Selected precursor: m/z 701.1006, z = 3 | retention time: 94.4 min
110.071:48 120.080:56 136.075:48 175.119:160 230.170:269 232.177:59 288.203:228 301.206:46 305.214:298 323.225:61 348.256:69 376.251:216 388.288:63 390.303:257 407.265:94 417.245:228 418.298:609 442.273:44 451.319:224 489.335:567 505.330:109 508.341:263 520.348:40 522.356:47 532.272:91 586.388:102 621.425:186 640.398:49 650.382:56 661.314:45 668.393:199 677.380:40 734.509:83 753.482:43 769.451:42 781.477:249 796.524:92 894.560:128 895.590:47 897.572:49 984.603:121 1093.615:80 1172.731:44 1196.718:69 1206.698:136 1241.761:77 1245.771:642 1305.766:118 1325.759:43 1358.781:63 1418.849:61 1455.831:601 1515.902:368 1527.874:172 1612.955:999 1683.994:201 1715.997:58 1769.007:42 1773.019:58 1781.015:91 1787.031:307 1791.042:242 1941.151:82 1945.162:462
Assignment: (tmtpro)-LAPPLVIK(tmtpro)EDEIR (99%)
Elemental formula: C84[13C]14H167N19[15N]4O26
Monoisotopic mass: 2100.2804 Da
Explained intensity: 45%
Cleavages seen: 12 of 12
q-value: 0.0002
Taxon: Mus musculus
Measured neutral mass: 2100.280 Da
Explained peaks:
mz,ion
175.12,y1
288.20,y2
417.25,y3
532.27,y4
661.31,y5
1093.62,y6
1206.70,y7
1305.77,y8
1418.85,y9
1515.90,y10
1612.96,y11
1683.99,y12
418.30,b1
489.34,b2
586.39,b3
796.52,b5
895.59,b6
390.30,a1
407.27,PPLV internal
520.35,PPLVI internal
677.38,K(tmtpro)ED internal
305.21,tag ion
Another precursor seems to contribute: (tmtpro)-ISYIIGK(tmtpro)/2 at m/z 701.45, with y1 451.32, b2 505.33, y2 508.34, y3 621.43, b3 668.39, y4 734.51, b4 781.48, b5 894.56, y5 897.57, y6 984.60

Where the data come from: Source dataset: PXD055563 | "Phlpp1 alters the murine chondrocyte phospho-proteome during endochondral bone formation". The sample material stems from Mus musculus. The sample: material: chondrocytes; extract: total protein (unenriched); fraction: 01. Cleavage enzyme: trypsin. Source instrument: Orbitrap Fusion Lumos.